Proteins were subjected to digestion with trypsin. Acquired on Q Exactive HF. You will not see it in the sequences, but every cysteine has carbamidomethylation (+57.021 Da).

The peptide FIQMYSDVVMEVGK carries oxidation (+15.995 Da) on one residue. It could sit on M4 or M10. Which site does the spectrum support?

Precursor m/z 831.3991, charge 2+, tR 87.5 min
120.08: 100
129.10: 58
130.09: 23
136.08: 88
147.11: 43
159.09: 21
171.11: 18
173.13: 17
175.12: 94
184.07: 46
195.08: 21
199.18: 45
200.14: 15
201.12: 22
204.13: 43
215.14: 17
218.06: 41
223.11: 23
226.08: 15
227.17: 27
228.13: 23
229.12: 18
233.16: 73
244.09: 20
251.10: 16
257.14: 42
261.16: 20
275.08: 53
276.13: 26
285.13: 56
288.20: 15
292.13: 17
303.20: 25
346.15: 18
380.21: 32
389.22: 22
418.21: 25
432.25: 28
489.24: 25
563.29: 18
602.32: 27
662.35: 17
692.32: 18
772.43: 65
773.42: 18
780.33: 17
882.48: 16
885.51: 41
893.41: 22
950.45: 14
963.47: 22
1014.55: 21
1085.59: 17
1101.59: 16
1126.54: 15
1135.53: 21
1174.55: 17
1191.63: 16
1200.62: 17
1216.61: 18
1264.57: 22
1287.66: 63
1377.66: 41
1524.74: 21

A fit to y5 at 563.29, y6 at 662.35 and y9 at 963.47 is obtained with M4 and not with M10. The modification sits at M4, so the peptide is FIQM[Oxidation]YSDVVMEVGK.

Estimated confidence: 0.99
Assignments: 120.08 = imm F, 129.10 = y1-H2O, 130.09 = y1-NH3, 136.08 = imm Y, 147.11 = y1, 204.13 = y2, 233.16 = a2, 261.16 = b2, 303.20 = y3, 389.22 = b3, 432.25 = y4, 563.29 = y5, 662.35 = y6, 692.32 = y12-H2O^2, 963.47 = y9, 1126.54 = y10